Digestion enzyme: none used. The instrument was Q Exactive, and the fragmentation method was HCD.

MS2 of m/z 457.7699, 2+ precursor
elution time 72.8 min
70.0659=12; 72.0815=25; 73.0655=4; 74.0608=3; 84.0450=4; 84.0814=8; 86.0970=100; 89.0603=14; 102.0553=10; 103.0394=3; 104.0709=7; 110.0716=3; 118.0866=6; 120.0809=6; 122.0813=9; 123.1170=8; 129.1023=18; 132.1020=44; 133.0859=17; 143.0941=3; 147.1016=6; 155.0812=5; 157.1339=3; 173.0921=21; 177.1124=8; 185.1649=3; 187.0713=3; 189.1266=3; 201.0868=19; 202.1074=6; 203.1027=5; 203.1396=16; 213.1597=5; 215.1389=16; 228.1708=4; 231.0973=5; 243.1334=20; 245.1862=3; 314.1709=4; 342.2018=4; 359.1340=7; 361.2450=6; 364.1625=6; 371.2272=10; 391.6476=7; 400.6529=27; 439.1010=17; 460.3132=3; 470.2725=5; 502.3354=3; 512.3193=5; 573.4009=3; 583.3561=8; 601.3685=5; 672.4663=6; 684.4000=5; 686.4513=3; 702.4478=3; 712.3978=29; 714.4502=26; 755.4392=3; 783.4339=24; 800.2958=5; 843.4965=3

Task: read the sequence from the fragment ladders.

Precursor m/z = 457.7699, charge = 2+, neutral mass = 913.525 Da.

y series (read from the C-terminus; start 19.018, water plus a proton):
y1 132.1020: +113.0842 = L/I
y2 203.1396: +71.0376 = A
y ion 601.3685: +398.2289 = a stretch that the mass alone does not identify
y ion 714.4502: +113.0817 = L/I
y ion 843.4965: +129.0463 = E
MH+ exceeds the last y ion by 71.04, corresponding to A

b series read N-terminus first; origin at a proton (1.007):
b2 201.0868: +200.0795 = possibly A + E, or C + P
b3 314.1709: +113.0841 = L/I
b4 470.2725: +156.1016 = R
b5 583.3561: +113.0836 = L/I
b6 712.3978: +129.0417 = E
b7 783.4339: +71.0361 = A
Mass difference, last b ion to MH+ minus H2O: 113.09 = L/I

So the match is AELRLEAL, and its mass works out to 913.523 Da. The mass differences alone cannot distinguish L from I.

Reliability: high, 99%
Fragment assignments: 84.0450 is immonium E-H2O, 86.0970 is immonium L/I, 102.0553 is immonium E, 132.1020 is y(1), 173.0921 is a(2), 201.0868 is b(2), 203.1396 is y(2), 215.1389 is internal-EL-CO, 243.1334 is internal-EL, 314.1709 is b(3), 470.2725 is b(4), 512.3193 is internal-ELRL, 583.3561 is b(5), 601.3685 is y(5), 684.4000 is a(6), 712.3978 is b(6), 714.4502 is y(6), 755.4392 is a(7), 783.4339 is b(7), 843.4965 is y(7)